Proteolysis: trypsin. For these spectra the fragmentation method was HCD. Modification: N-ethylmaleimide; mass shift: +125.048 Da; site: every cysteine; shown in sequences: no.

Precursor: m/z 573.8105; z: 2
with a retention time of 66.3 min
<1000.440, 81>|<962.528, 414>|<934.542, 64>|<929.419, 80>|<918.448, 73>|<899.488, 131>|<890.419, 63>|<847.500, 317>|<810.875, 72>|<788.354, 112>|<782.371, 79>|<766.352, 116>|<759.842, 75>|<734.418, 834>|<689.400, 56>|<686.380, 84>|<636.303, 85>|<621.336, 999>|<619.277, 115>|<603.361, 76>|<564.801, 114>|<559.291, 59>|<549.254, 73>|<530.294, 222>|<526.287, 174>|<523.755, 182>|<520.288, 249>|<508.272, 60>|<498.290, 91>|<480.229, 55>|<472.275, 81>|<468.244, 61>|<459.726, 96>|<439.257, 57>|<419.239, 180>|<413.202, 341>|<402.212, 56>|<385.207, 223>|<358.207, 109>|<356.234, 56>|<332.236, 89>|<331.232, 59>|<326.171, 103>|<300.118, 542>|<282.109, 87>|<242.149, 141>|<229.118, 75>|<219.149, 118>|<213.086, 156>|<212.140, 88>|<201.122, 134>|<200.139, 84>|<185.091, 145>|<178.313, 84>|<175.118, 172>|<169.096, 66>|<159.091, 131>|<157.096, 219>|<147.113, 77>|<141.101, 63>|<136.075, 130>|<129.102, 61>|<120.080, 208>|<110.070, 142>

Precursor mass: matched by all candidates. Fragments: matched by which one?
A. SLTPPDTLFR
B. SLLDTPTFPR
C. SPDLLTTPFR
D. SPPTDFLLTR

Answer: C, SPDLLTTPFR. Per candidate, the matched b and y ions number 4 for A, 5 for B, 12 for C and 4 for D.

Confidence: 99%
Fragment assignments:
y5: 621.336
y6: 734.418
b3: 300.118
y8: 962.528
b4: 413.202
y7: 847.500
y4: 520.288
a4: 385.207
y9²⁺: 530.294
a2: 157.096
Imm-F: 120.080
y3: 419.239
b5: 526.287
y1: 175.118
internal PD: 213.086
b2: 185.091
internal DL-CO: 201.122
parent-H2O²⁺: 564.801
internal PDL: 326.171
a5: 498.290
b3-H2O: 282.109
internal DL: 229.118
b5-H2O: 508.272
internal PDLL: 439.257
y3-NH3: 402.212